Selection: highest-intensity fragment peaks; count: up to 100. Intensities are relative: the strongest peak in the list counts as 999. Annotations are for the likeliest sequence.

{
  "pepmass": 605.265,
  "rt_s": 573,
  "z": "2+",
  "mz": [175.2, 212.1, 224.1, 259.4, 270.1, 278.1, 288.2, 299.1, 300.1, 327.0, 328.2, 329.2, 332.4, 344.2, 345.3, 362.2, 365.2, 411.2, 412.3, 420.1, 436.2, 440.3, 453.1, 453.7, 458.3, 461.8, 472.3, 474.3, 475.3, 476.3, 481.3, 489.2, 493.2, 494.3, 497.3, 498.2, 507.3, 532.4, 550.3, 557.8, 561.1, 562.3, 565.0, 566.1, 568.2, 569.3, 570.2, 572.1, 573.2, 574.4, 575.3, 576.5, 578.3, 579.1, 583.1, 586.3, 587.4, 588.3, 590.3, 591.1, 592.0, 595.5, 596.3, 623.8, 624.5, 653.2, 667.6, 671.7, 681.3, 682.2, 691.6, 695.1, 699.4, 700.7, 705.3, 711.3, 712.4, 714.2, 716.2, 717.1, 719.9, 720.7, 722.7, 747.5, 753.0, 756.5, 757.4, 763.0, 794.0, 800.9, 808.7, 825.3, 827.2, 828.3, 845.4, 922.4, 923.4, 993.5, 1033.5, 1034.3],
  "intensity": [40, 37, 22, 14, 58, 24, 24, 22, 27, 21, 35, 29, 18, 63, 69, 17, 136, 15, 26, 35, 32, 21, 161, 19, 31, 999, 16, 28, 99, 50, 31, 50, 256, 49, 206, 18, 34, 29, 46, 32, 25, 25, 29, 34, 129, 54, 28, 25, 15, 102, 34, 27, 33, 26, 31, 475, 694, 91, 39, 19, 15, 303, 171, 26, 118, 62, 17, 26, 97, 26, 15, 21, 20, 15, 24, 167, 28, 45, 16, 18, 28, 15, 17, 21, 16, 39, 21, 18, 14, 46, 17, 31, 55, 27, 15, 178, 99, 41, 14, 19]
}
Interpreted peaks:
  278.1 y2 +MK
  365.2 y3 +S
  436.2 y4 +A
  493.2 y5 +G
  624.5 y6 +M
  711.3 y7 +S
  825.3 y8 +N
  922.4 y9 +P
  461.8 y9²⁺
  993.5 y10 +A
  497.3 y10²⁺
  288.2 b3 +ESA
  586.3 b6 +PNS
  845.4 b9 +MGA
  475.3 y5-H2O
  270.1 b3-H2O
  481.3 b5-H2O
  568.2 b6-H2O
  699.4 b7-H2O
  494.3 y5+i
  712.4 y7+i
  923.4 y9+i
Interpretation: ESAPNSMGASMK
Estimated confidence: 0.99
Modified residues: none; Calculated monoisotopic mass: 1208.5166 Da; Intensity explained: 47%; Observed mass: 1208.515 Da; Order taken from the database: E1-S2, M11-K12

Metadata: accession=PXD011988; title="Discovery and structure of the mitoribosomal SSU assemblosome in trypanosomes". The sample was prepared from Trypanosoma brucei brucei TREU927. Sample details: strain: TREU927; material: affinity-purified mitoribosomal small subunit assembly intermediate. Protein digestion was performed with trypsin. Instrument of acquisition: LTQ Orbitrap Elite. Fragment masses are of low resolution, good to about 0.5 m/z.